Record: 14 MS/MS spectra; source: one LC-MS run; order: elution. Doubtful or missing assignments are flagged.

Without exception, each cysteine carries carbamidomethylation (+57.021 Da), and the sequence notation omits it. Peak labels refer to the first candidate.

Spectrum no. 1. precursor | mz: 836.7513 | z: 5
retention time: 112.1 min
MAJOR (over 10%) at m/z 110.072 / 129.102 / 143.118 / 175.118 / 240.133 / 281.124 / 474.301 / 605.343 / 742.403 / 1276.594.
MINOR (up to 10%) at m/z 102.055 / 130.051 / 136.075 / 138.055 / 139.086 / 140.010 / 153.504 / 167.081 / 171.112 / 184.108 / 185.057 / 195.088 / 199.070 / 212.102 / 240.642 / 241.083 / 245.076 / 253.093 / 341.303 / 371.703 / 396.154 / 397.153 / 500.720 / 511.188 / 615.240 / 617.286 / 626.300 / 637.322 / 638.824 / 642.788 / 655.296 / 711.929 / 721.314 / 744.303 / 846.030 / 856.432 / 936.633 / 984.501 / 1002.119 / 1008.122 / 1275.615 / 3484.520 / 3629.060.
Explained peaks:
* 110.072 = H immonium
* 143.118 = a2
* 175.118 = y1
* 605.343 = y5
* 240.133 = b3-H3PO4
* 742.403 = y6
* 474.301 = y4
* 212.102 = PN internal
* 1275.615 = y10
* 171.112 = b2
* 984.501 = y8
* 102.055 = E immonium
* 856.432 = y7
* 184.108 = PN-CO internal
* 253.093 = HD internal
* 136.075 = Y immonium
* 371.703 = y6²⁺
* 195.088 = GH internal
* 615.240 = b12-H3PO4²⁺
Likeliest peptide: GLS(+79.97)PNNS(+79.97)GHDSTDTDSNHEERQNHIYQQNHMVLSR with an M+2 precursor
Est. probability: 0.20
Also possible: GLS(+79.97)PNNSGHDS(+79.97)TDTDSNHEERQNHIYQQNHMVLSR with an M+2 precursor - 0.20; GLS(+79.97)PNNSGHDSTDTDS(+79.97)NHEERQNHIYQQNHMVLSR with an M+2 precursor - 0.15; GLS(+79.97)PNNSGHDST(+79.97)DTDSNHEERQNHIYQQNHMVLSR with an M+2 precursor - 0.10

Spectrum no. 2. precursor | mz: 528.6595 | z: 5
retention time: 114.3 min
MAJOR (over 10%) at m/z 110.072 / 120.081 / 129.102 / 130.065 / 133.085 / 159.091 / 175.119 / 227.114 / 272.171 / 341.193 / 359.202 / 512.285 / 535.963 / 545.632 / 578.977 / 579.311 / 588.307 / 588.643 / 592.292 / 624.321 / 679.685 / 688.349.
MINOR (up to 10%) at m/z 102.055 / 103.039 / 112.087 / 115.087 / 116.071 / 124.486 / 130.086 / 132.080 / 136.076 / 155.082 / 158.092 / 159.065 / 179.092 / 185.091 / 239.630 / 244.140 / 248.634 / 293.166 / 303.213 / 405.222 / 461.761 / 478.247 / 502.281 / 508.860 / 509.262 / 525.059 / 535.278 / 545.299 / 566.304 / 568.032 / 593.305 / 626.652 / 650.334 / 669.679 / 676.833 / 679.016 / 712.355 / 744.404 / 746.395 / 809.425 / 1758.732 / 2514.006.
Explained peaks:
* 110.072 = H immonium
* 272.171 = y2
* 159.091 = W immonium
* 175.119 = y1
* 588.643 = b16³⁺ iso1
* 227.114 = b2-NH3
* 341.193 = b3
* 688.349 = b19³⁺
* 588.307 = b16³⁺
* 592.292 = y6-H3PO4
* 512.285 = b10²⁺
* 545.632 = b15³⁺ iso1
* 624.321 = b6-NH3
* 545.299 = b15³⁺
* 535.278 = y5-H3PO4
* 112.087 = R-NH3 immonium
* 478.247 = y4-H3PO4
* 461.761 = b9²⁺
* 102.055 = E immonium
* 525.059 = p-NH3⁵⁺
* 239.630 = y4-H3PO4²⁺
* 502.281 = b14³⁺
* 744.404 = b14-NH3²⁺
* 405.222 = b8²⁺
* 508.860 = p-H3PO4⁵⁺
* 155.082 = GP internal
* 185.091 = PS internal
* 566.304 = PSRGPA internal
* 244.140 = b2
* 650.334 = b17³⁺
* 809.425 = b8
* 158.092 = y1-NH3
Likeliest peptide: SRPSRGPALTPIRDEEWGGHS(+79.97)PR with an M+1 precursor
Est. probability: 0.98

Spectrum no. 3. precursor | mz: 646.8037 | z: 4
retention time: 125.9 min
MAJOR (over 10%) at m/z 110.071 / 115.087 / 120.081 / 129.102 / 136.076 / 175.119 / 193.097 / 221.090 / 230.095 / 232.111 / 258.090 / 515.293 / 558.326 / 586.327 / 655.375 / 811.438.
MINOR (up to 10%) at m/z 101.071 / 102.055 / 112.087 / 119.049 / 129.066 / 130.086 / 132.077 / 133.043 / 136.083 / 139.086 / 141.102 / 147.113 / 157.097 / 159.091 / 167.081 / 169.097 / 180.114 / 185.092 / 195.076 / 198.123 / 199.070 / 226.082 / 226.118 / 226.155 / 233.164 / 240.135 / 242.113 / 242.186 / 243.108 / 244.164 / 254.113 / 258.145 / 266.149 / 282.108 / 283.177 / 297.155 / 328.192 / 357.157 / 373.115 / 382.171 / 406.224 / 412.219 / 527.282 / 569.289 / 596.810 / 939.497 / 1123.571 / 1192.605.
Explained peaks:
* 136.076 = Y immonium
* 193.097 = a2
* 811.438 = y7
* 175.119 = y1
* 258.090 = PC internal
* 221.090 = b2
* 515.293 = y4
* 586.327 = y5
* 230.095 = PC-CO internal
* 167.081 = PS-H2O internal
* 1123.571 = y10
* 357.157 = PCV internal
* 226.118 = QP internal
* 133.043 = C(cam) immonium
* 406.224 = y7²⁺
* 101.071 = Q immonium
* 297.155 = PQA internal
* 1192.605 = y11-H3PO4
* 185.092 = PS internal
* 226.155 = PK internal
* 157.097 = PS-CO internal
* 596.810 = y11-H3PO4²⁺
* 198.123 = QP-CO internal
* 141.102 = AP-CO internal
* 412.219 = APKD internal
* 169.097 = AP internal
* 373.115 = DPC internal
* 242.186 = LK internal
* 112.087 = R-NH3 immonium
* 939.497 = y8
Likeliest peptide: GYTDPCVATSLKS(+79.97)PSQPQAPKDR with an M+1 precursor
Est. probability: 0.85

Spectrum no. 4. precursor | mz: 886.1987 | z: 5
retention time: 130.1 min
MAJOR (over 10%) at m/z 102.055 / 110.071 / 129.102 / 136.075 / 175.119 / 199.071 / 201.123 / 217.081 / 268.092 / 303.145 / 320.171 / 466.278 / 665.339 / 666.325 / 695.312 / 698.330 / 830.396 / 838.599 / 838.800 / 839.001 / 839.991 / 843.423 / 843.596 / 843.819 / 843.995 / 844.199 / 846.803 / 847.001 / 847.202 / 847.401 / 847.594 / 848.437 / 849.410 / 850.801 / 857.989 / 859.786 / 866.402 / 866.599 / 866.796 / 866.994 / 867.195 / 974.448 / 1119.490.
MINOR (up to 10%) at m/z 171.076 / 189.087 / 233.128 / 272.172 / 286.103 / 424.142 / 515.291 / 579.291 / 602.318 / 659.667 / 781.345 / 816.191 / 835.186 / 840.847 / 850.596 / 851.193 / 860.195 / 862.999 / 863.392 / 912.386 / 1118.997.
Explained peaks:
* 866.796 = p-H3PO4⁵⁺ iso2
* 866.599 = p-H3PO4⁵⁺ iso1
* 866.994 = p-H3PO4⁵⁺ iso3
* 695.312 = b5
* 303.145 = b2-NH3
* 136.075 = Y immonium
* 866.402 = p-H3PO4⁵⁺
* 320.171 = b2
* 175.119 = y1
* 102.055 = E immonium
* 466.278 = y4
* 110.071 = H immonium
* 272.172 = y2
Likeliest peptide: YRPYDGAAS(+79.97)AYAQNYRYPEPERPSSRASHS(+79.97)SERPPPR with an M+1 precursor
Est. probability: 0.05
Also possible: YRPYDGAAS(+79.97)AYAQNYRYPEPERPSSRASHSS(+79.97)ERPPPR with an M+1 precursor - 0.05; YRPYDGAAS(+79.97)AYAQNYRYPEPERPSSRAS(+79.97)HSSERPPPR with an M+1 precursor - 0.05; YRPYDGAAS(+79.97)AYAQNYRYPEPERPS(+79.97)SRASHSSERPPPR with an M+1 precursor - 0.05

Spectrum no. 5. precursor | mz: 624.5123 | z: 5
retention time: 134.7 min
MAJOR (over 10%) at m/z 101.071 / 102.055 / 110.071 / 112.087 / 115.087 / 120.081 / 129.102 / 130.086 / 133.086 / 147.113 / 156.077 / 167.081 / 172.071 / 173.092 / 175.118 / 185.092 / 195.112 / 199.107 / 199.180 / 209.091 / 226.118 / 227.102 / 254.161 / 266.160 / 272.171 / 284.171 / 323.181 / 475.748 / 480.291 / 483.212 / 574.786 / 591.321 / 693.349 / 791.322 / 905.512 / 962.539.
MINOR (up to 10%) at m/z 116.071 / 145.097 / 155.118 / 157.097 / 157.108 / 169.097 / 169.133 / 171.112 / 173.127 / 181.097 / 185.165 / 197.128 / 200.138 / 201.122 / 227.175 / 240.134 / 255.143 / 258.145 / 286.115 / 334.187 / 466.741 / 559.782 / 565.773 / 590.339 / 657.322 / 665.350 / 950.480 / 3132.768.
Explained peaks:
* 254.161 = b2
* 129.102 = y1-H2O
* 480.291 = y4
* 110.071 = H immonium
* 284.171 = y2
* 130.086 = y1-NH3
* 102.055 = E immonium
* 483.212 = b4-H3PO4
* 266.160 = y2-H2O
* 101.071 = Q immonium
* 591.321 = y5-NH3
* 147.113 = y1
* 962.539 = y9
* 693.349 = b6-H3PO4
* 323.181 = b3-H3PO4
* 475.748 = b8-H3PO4²⁺
* 905.512 = y8
* 791.322 = b6
* 112.087 = R-NH3 immonium
* 950.480 = b8-H3PO4
* 334.187 = PVH internal
* 286.115 = NGN internal
Likeliest peptide: RPS(+79.97)CPLKEPSPQNGNITAQGPSIQPVHK with an M+1 precursor
Est. probability: 0.75
Also possible: RPS(+79.97)CPLKEPSPQN(+0.98)GNITAQGPSIQPVHK - 0.10

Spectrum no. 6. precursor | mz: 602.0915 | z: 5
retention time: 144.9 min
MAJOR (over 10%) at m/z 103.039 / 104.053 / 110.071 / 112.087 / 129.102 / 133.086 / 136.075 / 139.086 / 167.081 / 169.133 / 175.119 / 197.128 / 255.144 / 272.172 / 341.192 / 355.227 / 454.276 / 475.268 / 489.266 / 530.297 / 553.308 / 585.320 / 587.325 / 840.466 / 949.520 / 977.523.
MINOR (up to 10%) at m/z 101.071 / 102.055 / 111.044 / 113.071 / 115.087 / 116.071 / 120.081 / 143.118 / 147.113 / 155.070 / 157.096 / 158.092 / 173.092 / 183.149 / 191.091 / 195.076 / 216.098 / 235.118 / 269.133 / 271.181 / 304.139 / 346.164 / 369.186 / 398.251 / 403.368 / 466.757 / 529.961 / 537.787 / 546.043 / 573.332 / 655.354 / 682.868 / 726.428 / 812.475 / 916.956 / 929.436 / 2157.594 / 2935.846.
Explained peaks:
* 110.071 = H immonium
* 272.172 = y2
* 175.119 = y1
* 169.133 = PV-CO internal
* 454.276 = y4-H3PO4
* 840.466 = b7
* 585.320 = y5-H3PO4
* 136.075 = Y immonium
* 197.128 = PV internal
* 341.192 = y3-H3PO4
* 489.266 = b8²⁺
* 587.325 = b10²⁺
* 977.523 = b8
* 104.053 = M immonium
* 112.087 = R-NH3 immonium
* 255.144 = y2-NH3
* 102.055 = E immonium
* 158.092 = y1-NH3
* 537.787 = b9²⁺
* 812.475 = a7
* 398.251 = b3
* 726.428 = b6
* 235.118 = HP internal
* 929.436 = y8-H3PO4
* 916.956 = b15-H2O²⁺
* 101.071 = Q immonium
* 216.098 = SQ internal
Likeliest peptide: RIQLSQNHPVYIS(+79.97)PHKNETMLS(+79.97)PR with an M+1 precursor
Est. probability: 0.85
Also possible: RIQLSQNHPVY(+79.97)ISPHKNETMLS(+79.97)PR with an M+1 precursor - 0.10

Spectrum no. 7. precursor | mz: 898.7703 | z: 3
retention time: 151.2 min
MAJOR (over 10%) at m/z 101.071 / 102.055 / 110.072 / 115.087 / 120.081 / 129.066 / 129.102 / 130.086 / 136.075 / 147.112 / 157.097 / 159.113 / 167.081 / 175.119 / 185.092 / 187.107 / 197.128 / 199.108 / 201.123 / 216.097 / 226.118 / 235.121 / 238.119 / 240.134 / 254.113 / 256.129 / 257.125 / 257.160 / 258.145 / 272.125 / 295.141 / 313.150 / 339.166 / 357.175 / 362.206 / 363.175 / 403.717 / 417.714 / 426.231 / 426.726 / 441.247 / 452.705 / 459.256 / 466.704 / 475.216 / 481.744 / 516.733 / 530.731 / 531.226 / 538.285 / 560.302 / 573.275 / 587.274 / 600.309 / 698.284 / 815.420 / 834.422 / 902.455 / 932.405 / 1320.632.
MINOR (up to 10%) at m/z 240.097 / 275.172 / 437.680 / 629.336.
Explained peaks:
* 159.113 = a2
* 459.256 = y4
* 481.744 = b9-H3PO4²⁺
* 530.731 = b9²⁺
* 129.102 = y1-H2O
* 600.309 = b6-H3PO4
* 815.420 = y8
* 185.092 = SP internal
* 110.072 = H immonium
* 101.071 = Q immonium
* 254.113 = SPS-H2O internal
* 187.107 = b2
* 538.285 = b10-H3PO4²⁺
* 834.422 = b8-H3PO4
* 120.081 = F immonium
* 313.150 = PSQ internal
* 157.097 = SP-CO internal
* 295.141 = PSQ-H2O internal
* 466.704 = b8²⁺
* 235.121 = PH internal
* 441.247 = y4-H2O
* 167.081 = SP-H2O internal
* 258.145 = y2-NH3
* 272.125 = SPS internal
* 201.123 = LS internal
* 147.112 = y1
* 362.206 = y3
* 902.455 = y9
* 932.405 = b8
* 587.274 = b10²⁺
* 417.714 = b8-H3PO4²⁺
* 256.129 = b3-H3PO4
* 698.284 = b6
* 130.086 = y1-NH3
* 1320.632 = y13
* 357.175 = b4-H3PO4
* 257.160 = y2-H2O
* 199.108 = TP internal
* 363.175 = PHQ internal
* 216.097 = SQ internal
* 560.302 = y5
* 275.172 = y2
Likeliest peptide: SVS(+79.97)TRSPHQLLSPSSFSPSATPSQK with an M+1 precursor
Est. probability: 0.45
Also possible: SVSTRS(+79.97)PHQLLSPSSFSPSATPSQK with an M+1 precursor - 0.40; SVST(+79.97)RSPHQLLSPSSFSPSATPSQK with an M+1 precursor - 0.10

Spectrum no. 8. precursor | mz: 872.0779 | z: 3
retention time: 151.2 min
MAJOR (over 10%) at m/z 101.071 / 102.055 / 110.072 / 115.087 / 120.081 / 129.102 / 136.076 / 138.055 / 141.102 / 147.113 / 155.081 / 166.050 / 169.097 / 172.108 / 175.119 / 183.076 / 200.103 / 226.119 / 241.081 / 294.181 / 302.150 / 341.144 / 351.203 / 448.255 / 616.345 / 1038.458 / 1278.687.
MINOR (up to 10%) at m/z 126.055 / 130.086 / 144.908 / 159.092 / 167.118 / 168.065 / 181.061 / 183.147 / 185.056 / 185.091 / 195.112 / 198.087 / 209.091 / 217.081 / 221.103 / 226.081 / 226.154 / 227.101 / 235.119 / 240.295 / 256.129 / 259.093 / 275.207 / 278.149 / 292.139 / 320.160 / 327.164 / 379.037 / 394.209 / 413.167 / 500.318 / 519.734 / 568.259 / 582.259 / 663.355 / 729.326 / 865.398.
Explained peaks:
* 448.255 = y4
* 129.102 = y1-H2O
* 226.119 = APG internal
* 110.072 = H immonium
* 200.103 = b2
* 616.345 = y6
* 183.076 = b2-NH3
* 341.144 = PQD internal
* 120.081 = F immonium
* 147.113 = y1
* 351.203 = y3
* 101.071 = Q immonium
* 294.181 = y2
* 172.108 = a2
* 302.150 = PGF internal
* 1278.687 = y13
* 130.086 = y1-NH3
* 320.160 = ATF internal
* 394.209 = PPAQ internal
Likeliest peptide: AQPQDSATFAHT(+79.97)PPPAQATPAPGFK with an M+1 precursor
Est. probability: 0.40
Also possible: AQPQDSATFAHTPPPAQAT(+79.97)PAPGFK with an M+1 precursor - 0.35; AQPQDS(+79.97)ATFAHTPPPAQATPAPGFK with an M+1 precursor - 0.10

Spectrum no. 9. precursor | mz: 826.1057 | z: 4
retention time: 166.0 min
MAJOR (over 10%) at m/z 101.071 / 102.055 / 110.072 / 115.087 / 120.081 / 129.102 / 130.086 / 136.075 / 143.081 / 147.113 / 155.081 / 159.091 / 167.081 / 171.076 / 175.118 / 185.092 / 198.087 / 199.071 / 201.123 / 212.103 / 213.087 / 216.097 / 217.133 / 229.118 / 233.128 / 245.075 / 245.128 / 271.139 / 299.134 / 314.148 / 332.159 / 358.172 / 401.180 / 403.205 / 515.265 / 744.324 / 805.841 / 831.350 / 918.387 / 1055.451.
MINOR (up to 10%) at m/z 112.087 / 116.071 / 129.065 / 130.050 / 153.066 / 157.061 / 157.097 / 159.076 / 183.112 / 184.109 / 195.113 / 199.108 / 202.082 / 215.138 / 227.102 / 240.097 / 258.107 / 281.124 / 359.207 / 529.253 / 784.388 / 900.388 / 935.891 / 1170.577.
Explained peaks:
* 110.072 = H immonium
* 403.205 = y5
* 175.118 = y1
* 918.387 = y10
* 744.324 = y8
* 212.103 = PN internal
* 102.055 = E immonium
* 101.071 = Q immonium
* 120.081 = F immonium
* 314.148 = SPF-H2O internal
* 831.350 = y9
* 143.081 = b2
* 299.134 = PNS internal
* 332.159 = SPF internal
* 115.087 = a2
* 201.123 = SI internal
* 167.081 = SP-H2O internal
* 1055.451 = y11
* 217.133 = PF-CO internal
* 136.075 = Y immonium
* 185.092 = SP internal
* 216.097 = QS internal
* 198.087 = QS-H2O internal
* 155.081 = GP internal
* 805.841 = y17-H3PO4²⁺
* 245.075 = ED internal
* 245.128 = PF internal
* 271.139 = b3
* 358.172 = b4
* 199.108 = PE-CO internal
* 202.082 = NS internal
* 935.891 = y19-H3PO4²⁺
* 183.112 = SI-H2O internal
* 112.087 = R-NH3 immonium
* 184.109 = PN-CO internal
* 281.124 = PNS-H2O internal
* 157.097 = SP-CO internal
* 784.388 = b8-H2O
* 227.102 = PE internal
* 900.388 = y10-H2O
Likeliest peptide: AAQSPFSIPNSSSGPYGS(+79.97)QDSVHSSPEDGGGGR with an M+2 precursor
Est. probability: 0.40
Also possible: AAQSPFSIPNSSSGPYGSQDS(+79.97)VHSSPEDGGGGR with an M+2 precursor - 0.30; AAQSPFS(+79.97)IPNSSSGPYGSQDSVHSSPEDGGGGR with an M+2 precursor - 0.05

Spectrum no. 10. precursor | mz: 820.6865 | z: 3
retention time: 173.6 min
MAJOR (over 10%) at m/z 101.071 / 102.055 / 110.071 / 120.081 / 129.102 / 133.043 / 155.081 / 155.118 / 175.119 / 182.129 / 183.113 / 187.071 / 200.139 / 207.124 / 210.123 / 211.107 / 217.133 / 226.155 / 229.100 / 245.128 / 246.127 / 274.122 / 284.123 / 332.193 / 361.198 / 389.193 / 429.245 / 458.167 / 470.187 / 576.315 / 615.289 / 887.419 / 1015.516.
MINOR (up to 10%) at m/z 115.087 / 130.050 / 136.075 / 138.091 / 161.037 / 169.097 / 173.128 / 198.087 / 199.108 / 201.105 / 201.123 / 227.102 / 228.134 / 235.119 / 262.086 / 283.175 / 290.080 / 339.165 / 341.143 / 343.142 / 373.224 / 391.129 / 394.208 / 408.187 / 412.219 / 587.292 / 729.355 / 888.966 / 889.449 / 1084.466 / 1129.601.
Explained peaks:
* 246.127 = a2
* 429.245 = y4
* 133.043 = a1
* 120.081 = F immonium
* 615.289 = PGPHPE internal
* 389.193 = PGPH internal
* 332.193 = y3
* 101.071 = Q immonium
* 274.122 = b2
* 110.071 = H immonium
* 576.315 = y5
* 187.071 = y2-NH3
* 470.187 = PGEGE internal
* 284.123 = EPG internal
* 102.055 = E immonium
* 458.167 = b4-H3PO4
* 343.142 = b3-H3PO4
* 1084.466 = y20-H2O²⁺
* 283.175 = PKG internal
* 130.050 = y1-NH3
* 341.143 = PGEG internal
* 373.224 = FPK internal
* 412.219 = y4-NH3
Likeliest peptide: CLS(+79.97)DPGPHPEPGEGEPFFPKGQ with an M+1 precursor
Est. probability: 0.90

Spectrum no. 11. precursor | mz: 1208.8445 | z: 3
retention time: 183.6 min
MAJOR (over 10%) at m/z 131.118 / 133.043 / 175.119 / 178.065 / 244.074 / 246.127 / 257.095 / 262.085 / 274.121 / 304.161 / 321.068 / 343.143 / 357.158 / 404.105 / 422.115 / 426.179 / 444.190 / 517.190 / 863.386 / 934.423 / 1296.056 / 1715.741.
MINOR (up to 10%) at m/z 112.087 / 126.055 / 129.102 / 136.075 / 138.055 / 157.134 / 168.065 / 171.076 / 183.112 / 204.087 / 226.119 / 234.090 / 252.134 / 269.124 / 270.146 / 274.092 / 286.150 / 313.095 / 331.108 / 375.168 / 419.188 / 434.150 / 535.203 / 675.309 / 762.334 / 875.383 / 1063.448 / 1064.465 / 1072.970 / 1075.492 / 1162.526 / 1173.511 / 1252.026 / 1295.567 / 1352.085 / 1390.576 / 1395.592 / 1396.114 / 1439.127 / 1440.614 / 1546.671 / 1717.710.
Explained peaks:
* 304.161 = y2
* 274.121 = b2
* 133.043 = C(cam) immonium
* 175.119 = y1
* 321.068 = CC internal
* 246.127 = a2
* 1296.056 = b24-H3PO4²⁺
* 404.105 = CCT-H2O internal
* 1715.741 = y16-H3PO4
* 934.423 = y9
* 357.158 = CTL-H2O internal
* 244.074 = CT-H2O internal
* 863.386 = y8
* 262.085 = CT internal
* 422.115 = CCT internal
* 517.190 = b4-H2O
* 1162.526 = b11-H2O
* 1390.576 = y13-H3PO4
* 1439.127 = y28-H3PO4²⁺
* 762.334 = y7
* 675.309 = y6
* 1295.567 = y25-H3PO4²⁺
* 535.203 = b4
* 1072.970 = y20-H3PO4²⁺
* 434.150 = b3
* 375.168 = CTL internal
* 1063.448 = y10
* 234.090 = CT-CO internal
* 419.188 = y3
* 286.150 = y2-H2O
* 112.087 = R-NH3 immonium
* 1252.026 = y24-H3PO4²⁺
* 1352.085 = y26-H3PO4²⁺
Likeliest peptide: LCCTLSSLSSAAETGRDPLDS(+79.97)EEEATSGAQDER with an M+2 precursor
Est. probability: 0.95

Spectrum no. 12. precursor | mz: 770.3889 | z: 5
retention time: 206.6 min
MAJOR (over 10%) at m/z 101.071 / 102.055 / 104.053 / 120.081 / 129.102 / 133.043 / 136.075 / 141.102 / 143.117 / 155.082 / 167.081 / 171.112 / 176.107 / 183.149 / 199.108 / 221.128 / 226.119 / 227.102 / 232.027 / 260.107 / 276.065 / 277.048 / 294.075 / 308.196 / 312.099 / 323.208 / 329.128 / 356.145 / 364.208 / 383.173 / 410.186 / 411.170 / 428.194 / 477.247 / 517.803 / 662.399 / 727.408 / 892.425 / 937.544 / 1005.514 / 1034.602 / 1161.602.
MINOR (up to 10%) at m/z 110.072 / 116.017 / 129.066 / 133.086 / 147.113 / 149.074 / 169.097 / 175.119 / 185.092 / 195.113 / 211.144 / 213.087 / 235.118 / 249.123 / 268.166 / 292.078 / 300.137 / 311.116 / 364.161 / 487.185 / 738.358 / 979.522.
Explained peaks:
* 120.081 = F immonium
* 517.803 = y11²⁺
* 727.408 = y8
* 129.102 = y1-H2O
* 1034.602 = y11
* 364.208 = y8²⁺
* 102.055 = E immonium
* 323.208 = PPK internal
* 101.071 = Q immonium
* 937.544 = y10
* 221.128 = a2
* 226.119 = PGA internal
* 308.196 = PPL internal
* 147.113 = y1
* 249.123 = b2
* 268.166 = LPG internal
Likeliest peptide: FTSSQTQS(+79.97)PTPPKPPSPSFELGLSSFPPLPGAAGNLK with an M+1 precursor
Est. probability: 0.20
Also possible: FTSSQTQSPTPPKPPS(+79.97)PSFELGLSSFPPLPGAAGNLK with an M+1 precursor - 0.10; FTSSQTQSPT(+79.97)PPKPPSPSFELGLSSFPPLPGAAGNLK with an M+1 precursor - 0.05; FTSS(+79.97)QTQSPTPPKPPSPSFELGLSSFPPLPGAAGNLK with an M+1 precursor - 0.05

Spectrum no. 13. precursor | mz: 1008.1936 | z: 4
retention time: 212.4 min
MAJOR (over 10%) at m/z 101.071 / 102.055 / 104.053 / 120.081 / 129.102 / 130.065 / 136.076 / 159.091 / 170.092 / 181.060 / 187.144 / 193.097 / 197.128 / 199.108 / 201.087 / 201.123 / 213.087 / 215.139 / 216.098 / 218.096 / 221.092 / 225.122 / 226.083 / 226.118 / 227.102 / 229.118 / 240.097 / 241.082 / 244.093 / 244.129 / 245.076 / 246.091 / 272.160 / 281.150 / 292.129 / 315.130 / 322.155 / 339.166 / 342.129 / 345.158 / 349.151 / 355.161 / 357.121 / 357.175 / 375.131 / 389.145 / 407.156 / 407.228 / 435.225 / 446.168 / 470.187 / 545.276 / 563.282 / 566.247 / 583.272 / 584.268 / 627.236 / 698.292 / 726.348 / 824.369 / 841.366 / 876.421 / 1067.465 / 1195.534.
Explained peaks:
* 187.144 = a2
* 136.076 = Y immonium
* 355.161 = PEQ internal
* 101.071 = Q immonium
* 215.139 = b2
* 583.272 = PEQLD internal
* 841.366 = b7
* 272.160 = b3
* 315.130 = AEN internal
* 349.151 = GYQ internal
* 292.129 = GSF internal
* 102.055 = E immonium
* 407.156 = QYD internal
* 281.150 = y2
* 120.081 = F immonium
* 357.175 = QLD internal
* 407.228 = a4
* 563.282 = b5
* 345.158 = NMV internal
* 470.187 = DPEQ internal
* 159.091 = W immonium
* 375.131 = ENM internal
* 197.128 = b2-H2O
* 545.276 = b5-H2O
* 726.348 = b6
* 1067.465 = b9
* 446.168 = AENM internal
* 104.053 = M immonium
* 435.225 = b4
* 1195.534 = b10
* 342.129 = DPE internal
* 357.121 = ENM-H2O internal
Likeliest peptide: TLGYQYDPEQLDLAENMVS(+79.97)QNDGSFIS(+79.97)KKEWYV with an M+2 precursor
Est. probability: 0.35
Also possible: TLGYQYDPEQLDLAENMVSQNDGS(+79.97)FIS(+79.97)KKEWYV with an M+2 precursor - 0.30; TLGYQYDPEQLDLAENMVS(+79.97)QNDGS(+79.97)FISKKEWYV with an M+2 precursor - 0.15

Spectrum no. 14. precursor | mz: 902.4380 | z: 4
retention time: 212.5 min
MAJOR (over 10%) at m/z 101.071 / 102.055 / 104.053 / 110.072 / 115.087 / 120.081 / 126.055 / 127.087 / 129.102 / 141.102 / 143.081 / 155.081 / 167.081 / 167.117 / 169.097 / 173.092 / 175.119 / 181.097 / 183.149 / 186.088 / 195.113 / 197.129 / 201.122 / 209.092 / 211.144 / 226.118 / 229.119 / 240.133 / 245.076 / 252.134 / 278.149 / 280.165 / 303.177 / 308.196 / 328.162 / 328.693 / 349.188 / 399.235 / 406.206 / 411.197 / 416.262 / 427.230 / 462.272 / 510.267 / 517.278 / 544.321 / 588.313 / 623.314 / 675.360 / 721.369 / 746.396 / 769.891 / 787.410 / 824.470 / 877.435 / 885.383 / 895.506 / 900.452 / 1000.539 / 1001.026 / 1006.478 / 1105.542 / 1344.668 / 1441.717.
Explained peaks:
* 175.119 = y1
* 746.396 = y6
* 675.360 = y5
* 308.196 = PPL internal
* 510.267 = b6-H3PO4
* 877.435 = y7
* 623.314 = PPQTAQ internal
* 462.272 = PPLPG internal
* 1006.478 = y8
* 544.321 = y4
* 102.055 = E immonium
* 1344.668 = y12
* 101.071 = Q immonium
* 721.369 = y13²⁺
* 303.177 = y2
* 416.262 = y3
* 115.087 = a2
* 769.891 = y14²⁺
* 252.134 = PGP internal
* 104.053 = M immonium
* 1441.717 = y13
* 328.162 = b4
* 143.081 = b2
* 1105.542 = y9
* 517.278 = PGPPPA internal
* 240.133 = PAA internal
* 349.188 = PGPP internal
* 427.230 = b5
* 399.235 = y3-NH3
* 885.383 = b9-H3PO4
Likeliest peptide: AAGQVT(+79.97)PPT(+79.97)PPQTAQPPLPGPPPAAVEMAMQIQR with an M+2 precursor
Est. probability: 0.90
Also possible: AAGQVT(+79.97)PPTPPQT(+79.97)AQPPLPGPPPAAVEMAMQIQR with an M+2 precursor - 0.05

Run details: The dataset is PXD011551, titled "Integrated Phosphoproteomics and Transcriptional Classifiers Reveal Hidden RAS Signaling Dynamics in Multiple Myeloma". The sample material stems from Homo sapiens. Sample details: health: multiple myeloma; strain: MM.1S; extract: phosphopeptide enrichment (Fe3+-IMAC). Enzyme used for proteolysis: trypsin. Measured on Q Exactive Plus (HCD).